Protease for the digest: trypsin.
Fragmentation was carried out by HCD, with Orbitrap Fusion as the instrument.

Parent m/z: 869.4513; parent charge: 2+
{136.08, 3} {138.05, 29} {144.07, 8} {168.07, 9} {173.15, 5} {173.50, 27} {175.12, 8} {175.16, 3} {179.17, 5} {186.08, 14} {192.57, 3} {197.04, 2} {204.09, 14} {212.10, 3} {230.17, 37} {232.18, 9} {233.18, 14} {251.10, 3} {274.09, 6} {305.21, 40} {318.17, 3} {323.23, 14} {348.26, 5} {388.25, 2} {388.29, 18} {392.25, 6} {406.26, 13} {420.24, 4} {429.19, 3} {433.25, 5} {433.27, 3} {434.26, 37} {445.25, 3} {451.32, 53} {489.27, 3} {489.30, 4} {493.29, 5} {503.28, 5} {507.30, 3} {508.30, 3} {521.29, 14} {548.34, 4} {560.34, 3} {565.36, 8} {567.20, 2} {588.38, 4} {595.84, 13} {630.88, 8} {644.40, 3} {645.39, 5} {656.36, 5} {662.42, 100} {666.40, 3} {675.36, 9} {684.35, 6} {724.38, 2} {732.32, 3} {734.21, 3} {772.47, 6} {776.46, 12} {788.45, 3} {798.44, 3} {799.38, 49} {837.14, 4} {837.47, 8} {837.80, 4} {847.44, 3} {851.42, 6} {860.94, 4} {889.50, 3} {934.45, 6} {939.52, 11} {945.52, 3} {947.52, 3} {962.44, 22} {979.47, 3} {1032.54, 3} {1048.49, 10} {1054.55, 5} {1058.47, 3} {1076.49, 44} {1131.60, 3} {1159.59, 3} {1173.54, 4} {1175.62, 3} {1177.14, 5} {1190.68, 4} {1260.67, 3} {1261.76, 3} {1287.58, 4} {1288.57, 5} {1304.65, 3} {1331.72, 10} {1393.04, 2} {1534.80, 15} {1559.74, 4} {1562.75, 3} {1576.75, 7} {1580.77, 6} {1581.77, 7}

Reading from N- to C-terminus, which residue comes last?
Residue: lysine (K).

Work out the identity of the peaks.
451.32 y1+ +K(+304.21); 565.36 y2+ +N; 662.42 y3+ +P; 776.46 y4+ +N; 939.52 y5+ +Y; 1054.55 y6+ +D; 1304.65 y8+ +SY; 434.26 b1+ +(+304.21)-E; 521.29 b2+ +S; 684.35 b3+ +Y; 799.38 b4+ +D; 962.44 b5+ +Y; 1076.49 b6+ +N; 1173.54 b7+ +P; 1287.58 b8+ +N; 548.34 y2-NH3+; 644.40 y3-H2O+; 645.39 y3-NH3+; 503.28 b2-H2O+; 1058.47 b6-H2O+; 406.26 a1+; 493.29 a2+; 656.36 a3+; 934.45 a5+; 1048.49 a6+; 860.94 precursor-NH3++; 212.10 NP internal; 251.10 SY internal; 136.08 imm Y; 305.21 whole tag

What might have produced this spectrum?
(+304.21)-ESYDYNPNK(+304.21)
P(correct): 99%

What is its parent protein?
Polycomb protein EED (Eed, A0A8J8YPE2), residues 335 to 343.

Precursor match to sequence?
Theoretical m/z 869.4506; mass error +0.8 ppm.

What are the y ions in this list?
y1, y2, y3, y4, y5, y6 and y8.

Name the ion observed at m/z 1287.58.
Assignment for m/z 1287.58: b8+, i.e. the first 8 residues (ESYDYNPN), charge 1+.